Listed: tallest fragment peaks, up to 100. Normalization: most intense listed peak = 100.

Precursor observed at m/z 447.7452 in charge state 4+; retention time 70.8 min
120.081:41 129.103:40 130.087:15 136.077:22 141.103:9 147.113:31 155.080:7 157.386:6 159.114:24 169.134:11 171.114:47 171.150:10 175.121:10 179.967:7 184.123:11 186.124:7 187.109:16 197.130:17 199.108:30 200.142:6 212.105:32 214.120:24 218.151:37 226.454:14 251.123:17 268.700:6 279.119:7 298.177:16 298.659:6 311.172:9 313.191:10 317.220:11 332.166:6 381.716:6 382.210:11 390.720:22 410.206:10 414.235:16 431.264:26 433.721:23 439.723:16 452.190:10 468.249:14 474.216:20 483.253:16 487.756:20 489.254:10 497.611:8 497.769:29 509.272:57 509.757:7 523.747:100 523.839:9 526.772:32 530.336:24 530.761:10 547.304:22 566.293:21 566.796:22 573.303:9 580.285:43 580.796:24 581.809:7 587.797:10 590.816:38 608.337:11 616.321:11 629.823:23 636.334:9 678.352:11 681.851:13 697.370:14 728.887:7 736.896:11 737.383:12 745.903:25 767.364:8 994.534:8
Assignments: {"147.113": "y1 +K", "218.151": "y2 +A", "317.220": "y3 +V", "159.114": "y3++", "431.264": "y4 +N", "530.336": "y5 +V", "994.534": "y9", "497.769": "y9++", "547.304": "y10++ +V", "590.816": "y11++ +S", "697.370": "y13++ +NV", "745.903": "y14++ +P", "197.130": "b2 +VP", "298.177": "b3 +T", "509.272": "b5 +PN", "608.337": "b6 +V", "129.103": "y1-H2O", "130.087": "y1-NH3", "200.142": "y2-H2O", "414.235": "y4-NH3", "439.723": "y8-NH3++", "489.254": "y9-NH3++", "581.809": "y11-H2O++", "736.896": "y14-H2O++", "737.383": "y14-NH3++", "678.352": "b7-NH3", "169.134": "a2", "311.172": "internal PNV", "313.191": "internal VVN", "410.206": "internal PTPN"}
Possible peptides:
1. VPTPNVSVVDLVVNVAK + a calcium ion in place of two protons (+37.947 Da) (site open) 90%
Observed mass: 1786.952 Da

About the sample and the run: The digestion used trypsin. Precursors were fragmented using HCD.